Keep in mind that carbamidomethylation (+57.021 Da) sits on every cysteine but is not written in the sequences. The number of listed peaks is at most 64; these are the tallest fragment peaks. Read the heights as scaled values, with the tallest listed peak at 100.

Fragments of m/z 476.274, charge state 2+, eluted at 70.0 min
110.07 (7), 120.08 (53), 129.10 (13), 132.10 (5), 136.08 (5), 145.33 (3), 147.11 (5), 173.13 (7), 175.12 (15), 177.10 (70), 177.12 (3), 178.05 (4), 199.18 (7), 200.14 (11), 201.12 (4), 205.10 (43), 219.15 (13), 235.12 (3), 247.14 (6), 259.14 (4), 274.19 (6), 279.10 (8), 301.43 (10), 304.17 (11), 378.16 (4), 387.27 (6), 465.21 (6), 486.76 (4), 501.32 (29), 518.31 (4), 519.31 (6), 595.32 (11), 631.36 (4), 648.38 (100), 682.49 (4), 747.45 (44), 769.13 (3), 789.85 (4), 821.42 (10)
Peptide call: GFVFNLVR
How sure: almost certain, 99%
Alternative assignments: n/a
Mods: none | Elemental formula: C46H70N12O10 | Calculated mass: 950.5338 Da | Matched intensity: 72% | Bonds covered: 6 of 7 | From protein: Dedicator of cytokinesis protein 7 isoform X1 (dock6, A0AB32TJM6) | Protein positions: 1078-1085 | Measured neutral mass: 950.533 Da | Residues the ladder does not order: G1-F2
Fragment matches: imm F = 120.08, y1 = 175.12, a2 = 177.10, b2 = 205.10, int. FV-CO = 219.15, int. FV = 247.14, y2 = 274.19, b3 = 304.17, y3 = 387.27, y4 = 501.32, y5-NH3 = 631.36, y5 = 648.38, y6 = 747.45

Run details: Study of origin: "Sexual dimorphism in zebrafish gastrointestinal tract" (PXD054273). Taxonomy: Danio rerio. Experimental condition: material: gastrointestinal tract. Digestion was done with trypsin. Mass spectrometer Q Exactive HF, fragmentation HCD.